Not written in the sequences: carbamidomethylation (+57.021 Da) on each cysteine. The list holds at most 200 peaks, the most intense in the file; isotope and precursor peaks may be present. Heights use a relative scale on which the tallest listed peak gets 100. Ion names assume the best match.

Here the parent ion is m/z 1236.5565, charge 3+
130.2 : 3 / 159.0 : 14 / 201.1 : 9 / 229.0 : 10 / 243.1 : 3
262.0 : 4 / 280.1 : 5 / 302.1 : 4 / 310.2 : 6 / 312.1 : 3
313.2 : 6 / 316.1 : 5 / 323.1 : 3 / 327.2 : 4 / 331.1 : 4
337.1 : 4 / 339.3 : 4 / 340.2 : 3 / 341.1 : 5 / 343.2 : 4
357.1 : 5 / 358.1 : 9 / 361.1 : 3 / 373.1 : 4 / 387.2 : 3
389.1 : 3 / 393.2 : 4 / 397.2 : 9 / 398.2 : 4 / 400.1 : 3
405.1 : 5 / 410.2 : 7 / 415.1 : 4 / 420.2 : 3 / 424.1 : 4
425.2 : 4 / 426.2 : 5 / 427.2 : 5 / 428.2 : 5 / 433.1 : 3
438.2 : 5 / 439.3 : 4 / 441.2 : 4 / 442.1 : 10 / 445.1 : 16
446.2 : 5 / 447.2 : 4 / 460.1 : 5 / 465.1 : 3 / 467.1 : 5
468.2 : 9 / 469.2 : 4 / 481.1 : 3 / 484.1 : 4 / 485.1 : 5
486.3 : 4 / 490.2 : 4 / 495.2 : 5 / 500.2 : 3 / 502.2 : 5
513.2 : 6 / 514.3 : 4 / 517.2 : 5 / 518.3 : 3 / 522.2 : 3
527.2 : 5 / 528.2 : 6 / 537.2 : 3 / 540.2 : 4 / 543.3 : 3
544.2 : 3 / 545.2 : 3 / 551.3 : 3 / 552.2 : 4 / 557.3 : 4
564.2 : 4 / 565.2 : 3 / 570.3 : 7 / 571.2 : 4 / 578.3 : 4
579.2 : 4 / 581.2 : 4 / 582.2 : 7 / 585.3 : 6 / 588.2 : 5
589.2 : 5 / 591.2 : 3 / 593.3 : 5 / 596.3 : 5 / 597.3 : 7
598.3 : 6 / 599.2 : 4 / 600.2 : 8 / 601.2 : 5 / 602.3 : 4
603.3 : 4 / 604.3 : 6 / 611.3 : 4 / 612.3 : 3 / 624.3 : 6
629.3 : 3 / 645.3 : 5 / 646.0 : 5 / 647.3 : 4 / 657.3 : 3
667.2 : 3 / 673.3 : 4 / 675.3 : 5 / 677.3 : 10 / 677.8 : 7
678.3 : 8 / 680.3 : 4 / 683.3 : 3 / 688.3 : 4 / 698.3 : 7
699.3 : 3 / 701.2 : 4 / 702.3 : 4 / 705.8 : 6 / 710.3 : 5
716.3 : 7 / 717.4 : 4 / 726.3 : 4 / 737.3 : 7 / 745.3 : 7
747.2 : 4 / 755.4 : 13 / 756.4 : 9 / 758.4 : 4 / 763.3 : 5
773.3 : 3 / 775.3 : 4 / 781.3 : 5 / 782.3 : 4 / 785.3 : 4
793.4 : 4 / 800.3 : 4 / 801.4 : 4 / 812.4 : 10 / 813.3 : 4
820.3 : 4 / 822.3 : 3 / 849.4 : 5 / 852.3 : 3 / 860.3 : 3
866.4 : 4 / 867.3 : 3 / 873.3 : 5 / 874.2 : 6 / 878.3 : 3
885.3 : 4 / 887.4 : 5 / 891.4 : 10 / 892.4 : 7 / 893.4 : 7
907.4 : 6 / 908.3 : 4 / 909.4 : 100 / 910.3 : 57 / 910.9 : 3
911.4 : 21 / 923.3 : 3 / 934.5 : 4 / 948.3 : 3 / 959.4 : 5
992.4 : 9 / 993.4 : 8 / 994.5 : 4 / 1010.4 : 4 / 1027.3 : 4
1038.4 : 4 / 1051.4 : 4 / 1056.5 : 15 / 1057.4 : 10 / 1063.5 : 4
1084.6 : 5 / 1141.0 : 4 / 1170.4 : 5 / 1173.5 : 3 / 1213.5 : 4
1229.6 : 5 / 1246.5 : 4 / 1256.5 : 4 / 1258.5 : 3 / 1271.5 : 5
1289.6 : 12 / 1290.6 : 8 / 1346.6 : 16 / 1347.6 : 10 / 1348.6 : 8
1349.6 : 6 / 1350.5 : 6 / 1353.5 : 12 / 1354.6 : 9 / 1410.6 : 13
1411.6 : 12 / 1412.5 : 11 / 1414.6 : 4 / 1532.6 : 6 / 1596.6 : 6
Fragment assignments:
- 159.0: immonium W
- 201.1: a2
- 229.0: b2
- 310.2: y2
- 358.1: b3
- 397.2: y3
- 445.1: b4
- 446.2: b4 isotope
- 468.2: y4
- 597.3: y5
- 603.3: b6
- 677.3: y13++
- 716.3: b7
- 717.4: b7 isotope
- 755.4: y7
- 773.3: b8
- 812.4: y8
- 813.3: y8 isotope
- 891.4: y9-H2O or y17++
- 909.4: y9
- 910.3: y9 isotope
- 1056.5: y10 or b22++
- 1256.5: y12
- 1353.5: y13
- 1354.6: y13 isotope
- 1410.6: y14
- 1596.6: y15
Sequences that fit:
1) DLESTGLGFM[Oxidation]GMGVSGGEEGALWGPSLM[Oxidation]PGGTEASYK, 0.55
2) DLESTGLGFMGM[Oxidation]GVSGGEEGALWGPSLM[Oxidation]PGGTEASYK, 0.45
These differ only in where the modification sits.
Precursor neutral mass: 3706.648 Da

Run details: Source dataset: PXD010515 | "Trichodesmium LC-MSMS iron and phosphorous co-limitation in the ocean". Sample from Trichodesmium erythraeum IMS101. Sample details: strain: IMS101. Peptides were produced with trypsin as the protease. Spectra were acquired on Orbitrap Fusion. Fragments were measured at unit resolution, so match them within 0.5 m/z.